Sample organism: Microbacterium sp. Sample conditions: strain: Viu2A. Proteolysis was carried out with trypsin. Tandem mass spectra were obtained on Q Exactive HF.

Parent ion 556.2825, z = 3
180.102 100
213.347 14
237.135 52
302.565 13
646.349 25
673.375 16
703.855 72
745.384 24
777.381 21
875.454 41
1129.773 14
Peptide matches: {"IM[Oxidation]DSAGRVEKFNQR": "60%"}
Fragment annotation: 703.86 -> y12^2, 646.35 -> y11^2, 745.38 -> y13-64^2, 777.38 -> y13^2